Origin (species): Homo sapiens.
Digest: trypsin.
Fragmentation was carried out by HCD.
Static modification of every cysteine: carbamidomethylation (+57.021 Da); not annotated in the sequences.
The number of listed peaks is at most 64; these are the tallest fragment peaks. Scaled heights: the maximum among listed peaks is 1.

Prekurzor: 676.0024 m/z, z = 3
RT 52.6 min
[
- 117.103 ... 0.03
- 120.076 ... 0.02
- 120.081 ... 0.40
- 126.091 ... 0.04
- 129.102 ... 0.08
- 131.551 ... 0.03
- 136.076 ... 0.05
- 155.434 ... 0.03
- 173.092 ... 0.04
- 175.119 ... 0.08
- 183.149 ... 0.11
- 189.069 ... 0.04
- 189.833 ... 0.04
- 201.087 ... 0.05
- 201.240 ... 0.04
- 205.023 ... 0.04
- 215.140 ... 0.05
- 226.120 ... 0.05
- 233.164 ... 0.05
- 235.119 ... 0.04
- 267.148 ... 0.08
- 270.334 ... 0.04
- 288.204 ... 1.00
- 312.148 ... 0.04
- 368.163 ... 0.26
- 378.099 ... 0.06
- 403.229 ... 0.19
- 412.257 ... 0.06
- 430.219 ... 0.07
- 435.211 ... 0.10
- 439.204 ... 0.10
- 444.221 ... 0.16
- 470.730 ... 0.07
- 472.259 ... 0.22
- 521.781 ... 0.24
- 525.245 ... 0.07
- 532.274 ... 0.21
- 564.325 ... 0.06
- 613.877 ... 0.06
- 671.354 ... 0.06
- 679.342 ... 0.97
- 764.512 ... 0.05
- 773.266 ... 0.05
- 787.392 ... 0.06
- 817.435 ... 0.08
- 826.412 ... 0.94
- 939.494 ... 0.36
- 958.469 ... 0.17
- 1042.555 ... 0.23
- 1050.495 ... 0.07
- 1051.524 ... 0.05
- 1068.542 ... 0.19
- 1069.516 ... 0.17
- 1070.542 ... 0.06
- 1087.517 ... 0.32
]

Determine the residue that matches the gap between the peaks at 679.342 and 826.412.
The distance between the peaks is 147.070, which fits the residue mass of phenylalanine (F), 147.068.

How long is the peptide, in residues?
17 amino acid residues.

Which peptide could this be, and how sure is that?
  [Acetyl]-MGLKAQDTAELFFEDIR (very strong, 98%)

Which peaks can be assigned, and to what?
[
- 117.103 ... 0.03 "unassigned"
- 120.076 ... 0.02 "unassigned"
- 120.081 ... 0.40 "Imm-F"
- 126.091 ... 0.04 "unassigned"
- 129.102 ... 0.08 "unassigned"
- 131.551 ... 0.03 "unassigned"
- 136.076 ... 0.05 "unassigned"
- 155.434 ... 0.03 "unassigned"
- 173.092 ... 0.04 "internal TA"
- 175.119 ... 0.08 "y1"
- 183.149 ... 0.11 "unassigned"
- 189.069 ... 0.04 "unassigned"
- 189.833 ... 0.04 "unassigned"
- 201.087 ... 0.05 "internal AE"
- 201.240 ... 0.04 "unassigned"
- 205.023 ... 0.04 "unassigned"
- 215.140 ... 0.05 "unassigned"
- 226.120 ... 0.05 "unassigned"
- 233.164 ... 0.05 "unassigned"
- 235.119 ... 0.04 "unassigned"
- 267.148 ... 0.08 "unassigned"
- 270.334 ... 0.04 "unassigned"
- 288.204 ... 1.00 "y2"
- 312.148 ... 0.04 "unassigned"
- 368.163 ... 0.26 "unassigned"
- 378.099 ... 0.06 "unassigned"
- 403.229 ... 0.19 "y3"
- 412.257 ... 0.06 "unassigned"
- 430.219 ... 0.07 "unassigned"
- 435.211 ... 0.10 "b8-18^2"
- 439.204 ... 0.10 "unassigned"
- 444.221 ... 0.16 "b8^2"
- 470.730 ... 0.07 "b9-18^2"
- 472.259 ... 0.22 "b4"
- 521.781 ... 0.24 "unassigned"
- 525.245 ... 0.07 "unassigned"
- 532.274 ... 0.21 "y4"
- 564.325 ... 0.06 "unassigned"
- 613.877 ... 0.06 "unassigned"
- 671.354 ... 0.06 "b6"
- 679.342 ... 0.97 "y5"
- 764.512 ... 0.05 "unassigned"
- 773.266 ... 0.05 "unassigned"
- 787.392 ... 0.06 "unassigned"
- 817.435 ... 0.08 "unassigned"
- 826.412 ... 0.94 "y6"
- 939.494 ... 0.36 "y7"
- 958.469 ... 0.17 "b9"
- 1042.555 ... 0.23 "unassigned"
- 1050.495 ... 0.07 "unassigned"
- 1051.524 ... 0.05 "unassigned"
- 1068.542 ... 0.19 "y8"
- 1069.516 ... 0.17 "unassigned"
- 1070.542 ... 0.06 "unassigned"
- 1087.517 ... 0.32 "b10"
]

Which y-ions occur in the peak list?
y1, y2, y3, y4, y5, y6, y7 and y8.

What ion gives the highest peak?
The peak at m/z 288.204 belongs to y2, i.e. the last 2 residues (IR), charge 1+.

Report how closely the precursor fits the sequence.
Theoretical m/z 676.0032; mass error -1.2 ppm.

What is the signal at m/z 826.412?
m/z 826.412 = y6; the last 6 residues (FFEDIR), charge 1+.